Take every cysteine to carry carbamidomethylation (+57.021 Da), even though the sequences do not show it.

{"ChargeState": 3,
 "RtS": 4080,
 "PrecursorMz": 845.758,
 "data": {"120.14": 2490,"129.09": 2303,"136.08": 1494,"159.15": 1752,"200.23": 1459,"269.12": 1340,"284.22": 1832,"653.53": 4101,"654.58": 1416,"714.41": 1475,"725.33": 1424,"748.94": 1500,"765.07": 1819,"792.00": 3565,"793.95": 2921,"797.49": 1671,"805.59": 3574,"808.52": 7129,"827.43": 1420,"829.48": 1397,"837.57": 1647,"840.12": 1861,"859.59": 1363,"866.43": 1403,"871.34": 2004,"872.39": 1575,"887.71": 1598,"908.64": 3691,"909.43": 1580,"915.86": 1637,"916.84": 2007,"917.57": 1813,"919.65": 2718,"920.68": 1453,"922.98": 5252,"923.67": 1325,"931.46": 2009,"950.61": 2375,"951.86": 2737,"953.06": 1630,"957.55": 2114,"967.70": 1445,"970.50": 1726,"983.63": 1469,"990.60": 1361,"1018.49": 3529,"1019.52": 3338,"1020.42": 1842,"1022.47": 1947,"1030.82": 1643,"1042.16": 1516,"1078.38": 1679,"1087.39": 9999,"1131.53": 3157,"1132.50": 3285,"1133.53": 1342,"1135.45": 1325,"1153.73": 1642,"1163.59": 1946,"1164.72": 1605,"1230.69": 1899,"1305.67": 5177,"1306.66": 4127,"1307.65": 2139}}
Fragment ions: 120.14 [imm(F)]; 129.09 [y1-H2O+]; 159.15 [imm(W)]; 269.12 [b2+]; 653.53 [y11++]; 871.34 [b7+]; 970.50 [y16++]; 1018.49 [b8+]; 1022.47 [y9+]; 1131.53 [b9+]; 1230.69 [b10+]; 1305.67 [y11+]; 1306.66 [y11+ 13C]
ID: MHITLCDFIVPWDTLSTTQ[Deamidated]KK
How sure: tentative

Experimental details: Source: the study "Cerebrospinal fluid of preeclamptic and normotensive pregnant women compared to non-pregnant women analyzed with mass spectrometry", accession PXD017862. Biological source: Homo sapiens. Sample details: material: cerebrospinal fluid. Proteolysis was carried out with trypsin. Fragmentation: HCD; instrument: Orbitrap Fusion Lumos. Low-resolution MS/MS; allow 0.5 m/z on fragment masses.